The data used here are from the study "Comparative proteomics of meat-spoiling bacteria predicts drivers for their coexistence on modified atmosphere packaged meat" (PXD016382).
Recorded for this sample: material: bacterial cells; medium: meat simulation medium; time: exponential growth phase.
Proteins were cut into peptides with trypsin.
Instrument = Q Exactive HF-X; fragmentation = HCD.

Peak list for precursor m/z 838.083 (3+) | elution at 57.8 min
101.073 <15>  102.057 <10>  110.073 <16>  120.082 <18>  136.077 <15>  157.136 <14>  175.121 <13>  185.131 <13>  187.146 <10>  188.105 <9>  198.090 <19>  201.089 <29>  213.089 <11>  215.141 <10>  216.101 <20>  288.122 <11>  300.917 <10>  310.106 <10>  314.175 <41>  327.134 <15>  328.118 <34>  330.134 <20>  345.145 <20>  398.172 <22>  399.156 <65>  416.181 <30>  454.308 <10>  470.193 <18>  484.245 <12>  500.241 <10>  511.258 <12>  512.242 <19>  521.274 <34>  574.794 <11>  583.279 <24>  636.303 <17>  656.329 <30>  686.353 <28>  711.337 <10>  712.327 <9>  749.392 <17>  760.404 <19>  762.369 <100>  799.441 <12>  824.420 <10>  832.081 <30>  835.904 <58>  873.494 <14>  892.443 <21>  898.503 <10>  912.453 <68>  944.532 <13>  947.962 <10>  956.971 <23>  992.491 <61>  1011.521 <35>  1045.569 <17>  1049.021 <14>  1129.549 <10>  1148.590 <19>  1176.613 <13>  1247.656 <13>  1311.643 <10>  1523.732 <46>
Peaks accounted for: a1 (101.073); Imm-E (102.057); Imm-H (110.073); Imm-F (120.082); Imm-Y (136.077); internal AI-CO (157.136); y1 (175.121); internal AI (185.131); a2 (188.105); b2-H2O (198.090); internal EA (201.089); internal PD (213.089); b2 (216.101); internal SEA (288.122); internal EAI (314.175); b3-H2O (327.134); b3-NH3 (328.118); b3 (345.145); b4-H2O (398.172); b4-NH3 (399.156); b4 (416.181); b5-H2O (511.258); b5-NH3 (512.242); y5 (521.274); y10²⁺ (574.794); b6-NH3 (583.279); y6 (636.303); y11²⁺ (656.329); b7-H2O (711.337); b7-NH3 (712.327); y7 (749.392); y13²⁺ (762.369); b8-H2O (824.420); parent-H2O³⁺ (832.081); y14²⁺ (835.904); y15²⁺ (892.443); y8 (912.453); y16-H2O²⁺ (947.962); y16²⁺ (956.971); y17²⁺ (992.491); y9 (1011.521); y18²⁺ (1049.021); y10 (1148.590); y11 (1311.643); y13 (1523.732)
Top hit: QSEAIAELFPDYHVYLDSSTAR, almost certain
Molecular formula: C112H166N28O38
Calculated mass: 2511.1918 Da
Intensity explained: 81%
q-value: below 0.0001
Precursor neutral mass: 2511.227 Da